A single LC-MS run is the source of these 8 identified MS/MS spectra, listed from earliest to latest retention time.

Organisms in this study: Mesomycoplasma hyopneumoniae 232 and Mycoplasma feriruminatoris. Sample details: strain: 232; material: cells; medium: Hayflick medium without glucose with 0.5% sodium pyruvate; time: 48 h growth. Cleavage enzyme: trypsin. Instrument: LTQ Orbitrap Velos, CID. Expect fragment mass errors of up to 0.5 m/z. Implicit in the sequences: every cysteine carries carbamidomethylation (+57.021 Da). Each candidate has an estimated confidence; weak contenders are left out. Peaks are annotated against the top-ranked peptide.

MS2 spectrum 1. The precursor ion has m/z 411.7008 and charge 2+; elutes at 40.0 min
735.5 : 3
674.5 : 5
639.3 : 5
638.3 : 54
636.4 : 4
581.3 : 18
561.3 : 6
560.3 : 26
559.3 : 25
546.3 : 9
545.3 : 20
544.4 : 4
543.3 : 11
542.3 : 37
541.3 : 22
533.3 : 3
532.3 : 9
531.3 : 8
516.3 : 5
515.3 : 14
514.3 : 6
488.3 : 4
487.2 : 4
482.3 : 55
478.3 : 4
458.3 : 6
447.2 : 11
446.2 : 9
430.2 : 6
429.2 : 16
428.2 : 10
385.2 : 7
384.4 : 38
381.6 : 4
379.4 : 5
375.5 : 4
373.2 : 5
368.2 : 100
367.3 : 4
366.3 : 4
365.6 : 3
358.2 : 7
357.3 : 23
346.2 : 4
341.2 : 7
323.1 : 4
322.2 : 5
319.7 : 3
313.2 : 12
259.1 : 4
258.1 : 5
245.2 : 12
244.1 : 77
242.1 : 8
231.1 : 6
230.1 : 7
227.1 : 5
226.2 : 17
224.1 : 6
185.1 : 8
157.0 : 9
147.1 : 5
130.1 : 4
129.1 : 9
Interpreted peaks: {"y(6)²⁺": 368.2, "y(3)": 482.3, "y(5)": 638.3, "y(4)": 581.3, "a(4)": 313.2, "a(2) or y(1)-H2O": 157.0, "b(2)": 185.1, "b(3)": 242.1, "b(4)": 341.2, "b(3)-H2O": 224.1, "y(2)": 322.2, "y(5)+i": 639.3, "y(6)": 735.5}
Leading candidate: SPGVCFR
Probability correct: 98%
Formula: C35H55N11O10S | Theoretical neutral mass: 821.3854 Da | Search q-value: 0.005 | Protein: DNA-directed RNA polymerase subunit beta (rpoB, Q5ZZS1)

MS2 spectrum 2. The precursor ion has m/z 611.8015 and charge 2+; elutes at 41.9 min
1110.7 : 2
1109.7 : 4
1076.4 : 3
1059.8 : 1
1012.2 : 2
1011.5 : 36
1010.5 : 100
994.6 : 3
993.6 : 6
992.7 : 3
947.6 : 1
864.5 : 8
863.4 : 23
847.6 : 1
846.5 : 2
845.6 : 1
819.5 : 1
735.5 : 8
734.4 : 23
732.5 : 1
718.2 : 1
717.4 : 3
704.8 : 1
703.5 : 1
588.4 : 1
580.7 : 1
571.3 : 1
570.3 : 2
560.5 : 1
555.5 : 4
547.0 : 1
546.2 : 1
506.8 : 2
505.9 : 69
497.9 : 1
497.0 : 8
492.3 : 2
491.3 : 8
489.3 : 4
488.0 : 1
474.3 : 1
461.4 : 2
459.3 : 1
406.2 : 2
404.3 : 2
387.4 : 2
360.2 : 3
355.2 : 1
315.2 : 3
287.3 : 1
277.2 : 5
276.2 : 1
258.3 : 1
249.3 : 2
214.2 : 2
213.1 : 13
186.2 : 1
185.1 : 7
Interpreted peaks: {"y(8)": 1010.5, "y(8)²⁺": 505.9, "y(8)+i": 1011.5, "y(6)": 734.4, "y(7)": 863.4, "b(2)": 213.1, "y(6)+i": 735.5, "y(7)+i": 864.5, "y(4)": 491.3, "a(2)": 185.1, "y(8)-NH3": 993.6, "y(9)": 1109.7, "b(4)": 489.3, "y(9)²⁺": 555.5, "y(8)-NH3+i": 994.6, "b(9)": 1076.4, "b(3)": 360.2, "y(6)-NH3": 717.4, "y(9)+i": 1110.7, "y(4)+i": 492.3, "y(6)-NH3+i": 718.2}
Leading candidate: IVFEENSQEK
Probability correct: 99%
Formula: C53H83N13O20 | Theoretical neutral mass: 1221.5877 Da | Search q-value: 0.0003 | Protein: Lipoprotein (mhp378, Q600S6)

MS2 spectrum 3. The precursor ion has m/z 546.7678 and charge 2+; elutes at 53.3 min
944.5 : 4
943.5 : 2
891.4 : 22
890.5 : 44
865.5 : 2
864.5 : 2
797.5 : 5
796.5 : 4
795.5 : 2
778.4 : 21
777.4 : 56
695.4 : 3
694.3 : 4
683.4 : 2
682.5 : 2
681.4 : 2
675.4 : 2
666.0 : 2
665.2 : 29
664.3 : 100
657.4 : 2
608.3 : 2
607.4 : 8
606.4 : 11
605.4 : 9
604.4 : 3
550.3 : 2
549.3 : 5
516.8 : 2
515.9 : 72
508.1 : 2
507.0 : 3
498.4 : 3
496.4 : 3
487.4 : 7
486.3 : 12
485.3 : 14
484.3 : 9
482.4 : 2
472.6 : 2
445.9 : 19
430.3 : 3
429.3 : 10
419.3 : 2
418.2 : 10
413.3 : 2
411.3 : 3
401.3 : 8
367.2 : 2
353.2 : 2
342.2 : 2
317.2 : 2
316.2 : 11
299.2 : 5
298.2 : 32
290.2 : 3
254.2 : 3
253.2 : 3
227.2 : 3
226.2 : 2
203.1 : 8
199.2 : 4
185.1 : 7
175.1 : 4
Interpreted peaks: {"y(5)": 664.3, "y(6)": 777.4, "y(7)": 890.5, "b(3)-H2O": 298.2, "y(5)+i": 665.2, "y(7)+i": 891.4, "y(6)+i": 778.4, "y(7)²⁺": 445.9, "b(3)": 316.2, "y(3)": 418.2, "b(4)": 429.3, "a(4) or y(3)-NH3": 401.3, "b(2)": 203.1, "b(2)-H2O": 185.1, "y(4)": 549.3, "y(2)": 290.2, "y(8)²⁺": 496.4, "b(4)+i": 430.3, "b(4)-H2O": 411.3, "y(4)+i": 550.3, "y(3)+i": 419.3, "b(6)": 675.4, "b(6)-H2O": 657.4}
Leading candidate: TTLIDMQDR
Probability correct: 90%
Formula: C44H77N13O17S | Theoretical neutral mass: 1091.5281 Da | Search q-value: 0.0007 | Protein: NADH oxidase (NOxase) (nox, Q601A3)

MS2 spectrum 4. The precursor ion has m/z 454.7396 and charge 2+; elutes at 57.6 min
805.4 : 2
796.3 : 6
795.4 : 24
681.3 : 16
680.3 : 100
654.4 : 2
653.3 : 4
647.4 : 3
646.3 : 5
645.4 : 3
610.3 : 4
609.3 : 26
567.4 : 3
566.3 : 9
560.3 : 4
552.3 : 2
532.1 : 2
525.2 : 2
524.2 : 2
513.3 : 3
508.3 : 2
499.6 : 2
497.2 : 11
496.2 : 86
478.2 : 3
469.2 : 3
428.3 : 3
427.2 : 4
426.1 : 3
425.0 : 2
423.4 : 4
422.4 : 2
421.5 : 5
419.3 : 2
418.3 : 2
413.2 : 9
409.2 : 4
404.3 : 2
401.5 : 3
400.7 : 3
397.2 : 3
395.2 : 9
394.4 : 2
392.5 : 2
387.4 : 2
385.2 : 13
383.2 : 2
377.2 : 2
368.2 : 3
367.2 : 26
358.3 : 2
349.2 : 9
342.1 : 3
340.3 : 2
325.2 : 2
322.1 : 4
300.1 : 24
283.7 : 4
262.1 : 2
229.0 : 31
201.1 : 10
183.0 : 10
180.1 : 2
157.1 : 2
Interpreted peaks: {"y(6)": 680.3, "y(4)": 496.2, "b(2)": 229.0, "y(5)": 609.3, "b(3)": 300.1, "y(7)": 795.4, "y(6)+i": 681.3, "a(4)": 385.2, "y(4)+i": 497.2, "a(2)": 201.1, "b(4)-H2O": 395.2, "y(3)": 349.2, "b(4)": 413.2, "y(7)+i": 796.3, "y(5)+i": 610.3, "b(5)": 560.3, "y(4)-H2O": 478.2, "y(2)": 262.1}
Leading candidate: LDAIFSDK
Probability correct: 99%
Formula: C41H65N9O14 | Theoretical neutral mass: 907.4651 Da | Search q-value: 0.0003 | Protein: P97 cilium adhesin paralog (mhp271, Q601D1)

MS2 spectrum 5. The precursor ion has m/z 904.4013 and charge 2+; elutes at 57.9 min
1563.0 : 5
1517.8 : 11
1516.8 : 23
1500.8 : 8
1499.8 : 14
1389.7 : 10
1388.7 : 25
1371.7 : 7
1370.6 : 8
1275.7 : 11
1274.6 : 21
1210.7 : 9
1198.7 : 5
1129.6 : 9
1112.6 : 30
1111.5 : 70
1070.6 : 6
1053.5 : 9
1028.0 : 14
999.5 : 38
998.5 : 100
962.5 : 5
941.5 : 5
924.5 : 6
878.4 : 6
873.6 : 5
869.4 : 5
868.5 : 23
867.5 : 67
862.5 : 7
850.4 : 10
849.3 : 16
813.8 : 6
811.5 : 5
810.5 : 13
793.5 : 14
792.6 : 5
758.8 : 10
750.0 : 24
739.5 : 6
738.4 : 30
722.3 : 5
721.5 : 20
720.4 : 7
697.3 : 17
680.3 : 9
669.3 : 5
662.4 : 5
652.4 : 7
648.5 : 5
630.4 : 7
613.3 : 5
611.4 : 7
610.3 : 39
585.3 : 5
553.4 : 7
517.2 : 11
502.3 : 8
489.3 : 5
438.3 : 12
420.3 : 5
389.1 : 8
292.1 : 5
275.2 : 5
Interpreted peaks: {"y(8)": 998.5, "y(9)": 1111.5, "y(7)": 867.5, "y(5)": 610.3, "y(8)+i": 999.5, "y(6)": 738.4, "y(9)+i": 1112.6, "y(11)": 1388.7, "y(12)-H2O²⁺": 750.0, "y(12)": 1516.8, "y(7)+i": 868.5, "y(10)": 1274.6, "b(5)": 697.3, "y(12)-NH3": 1499.8, "b(6)-NH3": 793.5, "b(6)": 810.5, "y(3)": 438.3, "y(10)+i": 1275.7, "y(12)+i": 1517.8, "b(4)-NH3": 517.2, "y(11)+i": 1389.7, "y(12)²⁺": 758.8, "b(5)-NH3": 680.3, "b(8)-NH3": 1053.5, "y(12)-NH3+i": 1500.8, "y(6)-H2O": 720.4, "y(5)+i": 611.4, "y(4)": 553.4, "b(7)-NH3": 924.5, "y(6)+i": 739.5, "b(8)": 1070.6, "b(7)": 941.5, "b(2)": 292.1, "b(9)": 1198.7, "a(5)": 669.3, "b(6)+i": 811.5}
Leading candidate: YQQNYLMEQGDYQK
Probability correct: 99%
Formula: C79H114N20O27S | Theoretical neutral mass: 1806.7883 Da | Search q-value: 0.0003 | Protein: ATP-dependent serine proteinase, heat shock protein (clpB, Q601C4)

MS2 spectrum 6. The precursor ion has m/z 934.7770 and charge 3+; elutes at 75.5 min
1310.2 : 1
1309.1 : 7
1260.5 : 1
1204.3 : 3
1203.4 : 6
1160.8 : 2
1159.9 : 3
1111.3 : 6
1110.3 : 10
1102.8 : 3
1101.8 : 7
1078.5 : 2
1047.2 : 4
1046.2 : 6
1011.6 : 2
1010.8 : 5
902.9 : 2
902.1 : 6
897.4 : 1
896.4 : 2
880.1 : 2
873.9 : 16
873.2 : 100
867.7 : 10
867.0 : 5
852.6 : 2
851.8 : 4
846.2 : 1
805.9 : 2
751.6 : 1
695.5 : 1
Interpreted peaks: {"y(24)³⁺": 873.2, "y(20)²⁺": 1110.3, "y(22)²⁺": 1203.4}
Leading candidate: VSPNSVQAYVM(ox)GEHGDSSFVAYSNIK
Probability correct: 90%
Formula: C122H184N32O42S | Theoretical neutral mass: 2801.2967 Da | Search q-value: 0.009 | Protein: L-lactate dehydrogenase (ldh, P0C0J2)

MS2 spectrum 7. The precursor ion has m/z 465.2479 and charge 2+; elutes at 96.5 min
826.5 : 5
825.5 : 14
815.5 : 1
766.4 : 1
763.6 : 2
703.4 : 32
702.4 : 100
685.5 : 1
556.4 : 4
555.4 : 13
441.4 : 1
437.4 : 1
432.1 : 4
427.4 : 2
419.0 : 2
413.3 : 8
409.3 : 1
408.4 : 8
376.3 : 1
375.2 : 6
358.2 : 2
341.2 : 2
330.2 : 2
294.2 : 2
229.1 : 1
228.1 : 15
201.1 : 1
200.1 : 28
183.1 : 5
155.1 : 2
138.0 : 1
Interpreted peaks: {"y(5)": 702.4, "y(5)+i": 703.4, "a(2)": 200.1, "b(2)": 228.1, "y(4)": 555.4, "y(6)²⁺": 408.4, "b(3)": 375.2, "y(4)+i": 556.4, "y(2)": 294.2, "b(3)-NH3": 358.2, "b(3)+i": 376.3}
Leading candidate: NLFNFFK
Probability correct: 99%
Formula: C47H64N10O10 | Theoretical neutral mass: 928.4807 Da | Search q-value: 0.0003 | Protein: Protein translocase subunit SecA (secA, Q601A7)

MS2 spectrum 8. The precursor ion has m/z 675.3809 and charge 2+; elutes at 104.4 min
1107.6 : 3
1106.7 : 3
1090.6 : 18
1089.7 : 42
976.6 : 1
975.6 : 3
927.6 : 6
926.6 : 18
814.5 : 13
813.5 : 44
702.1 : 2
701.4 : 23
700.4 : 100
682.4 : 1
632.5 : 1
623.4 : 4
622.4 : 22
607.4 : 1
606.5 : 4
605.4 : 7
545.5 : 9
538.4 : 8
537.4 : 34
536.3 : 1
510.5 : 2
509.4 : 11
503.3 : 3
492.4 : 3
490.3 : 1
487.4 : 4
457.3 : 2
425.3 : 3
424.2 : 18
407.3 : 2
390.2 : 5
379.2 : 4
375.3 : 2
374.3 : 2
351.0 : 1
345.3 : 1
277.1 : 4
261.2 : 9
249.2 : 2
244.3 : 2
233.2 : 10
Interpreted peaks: {"y(6)": 700.4, "y(7)": 813.5, "y(9)": 1089.7, "b(4)": 537.4, "y(6)+i": 701.4, "a(5)": 622.4, "b(3)": 424.2, "y(9)+i": 1090.6, "y(8)": 926.6, "y(7)+i": 814.5, "a(4)": 509.4, "a(2)": 233.2, "y(9)²⁺": 545.5, "b(2)": 261.2, "b(4)+i": 538.4, "y(8)+i": 927.6, "b(9)": 1106.7, "b(3)+i": 425.3, "b(8)": 975.6, "b(9)+i": 1107.6, "y(3)": 375.3, "y(2)": 244.3, "y(6)-H2O": 682.4, "b(8)+i": 976.6, "y(4)": 490.3}
Leading candidate: FIYLLPLDMPK
Probability correct: 99%
Formula: C67H104N12O15S | Theoretical neutral mass: 1348.7465 Da | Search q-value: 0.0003 | Protein: Uncharacterized protein (mhp493, Q600G2)